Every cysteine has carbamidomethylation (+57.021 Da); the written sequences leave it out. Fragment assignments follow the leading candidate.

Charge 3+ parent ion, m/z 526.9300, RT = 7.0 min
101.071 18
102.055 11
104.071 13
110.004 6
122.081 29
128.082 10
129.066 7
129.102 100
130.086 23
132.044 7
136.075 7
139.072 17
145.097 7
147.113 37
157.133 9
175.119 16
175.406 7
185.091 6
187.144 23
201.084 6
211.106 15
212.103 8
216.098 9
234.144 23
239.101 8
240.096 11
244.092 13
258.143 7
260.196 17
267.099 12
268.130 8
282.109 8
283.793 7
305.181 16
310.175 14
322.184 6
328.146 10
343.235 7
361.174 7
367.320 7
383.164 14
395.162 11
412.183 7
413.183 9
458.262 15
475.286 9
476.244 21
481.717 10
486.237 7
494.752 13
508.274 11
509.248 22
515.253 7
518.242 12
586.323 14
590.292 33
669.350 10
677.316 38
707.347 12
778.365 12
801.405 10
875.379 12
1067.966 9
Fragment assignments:
ion	m/z
immonium Q	101.071
y1-H2O	129.102
y1-NH3	130.086
y1	147.113
y2	234.144
y3	305.181
b3	343.235
b4	458.262
y5	476.244
b9-H2O^2+	486.237
b5	586.323
y6	590.292
b6-H2O	669.350
y7	677.316
y8	778.365
b7	801.405
y9-NH3	875.379
Proposed peptide: KTLDQTNTSNGNASK
ID confidence: 0.99
PTMs: none
Formula: C62H107N21O27
Theoretical neutral mass: 1577.7645 Da
Error: +2.3 ppm
Matched intensity: 45%
Observed mass: 1577.768 Da

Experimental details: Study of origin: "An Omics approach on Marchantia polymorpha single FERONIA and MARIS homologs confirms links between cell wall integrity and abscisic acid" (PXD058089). Derived from Marchantia polymorpha. Conditions of this sample: run type: fraction series; material: thallus with rhizoids; pooled conditions: Tak-1, Tak-2, Mpfer-1, Mpmri-1; extract: strong cation exchange fractionation; fraction: SCX fraction 6. The digesting enzyme was trypsin. The fragmentation method was HCD, and the measurements were made on Q Exactive Plus.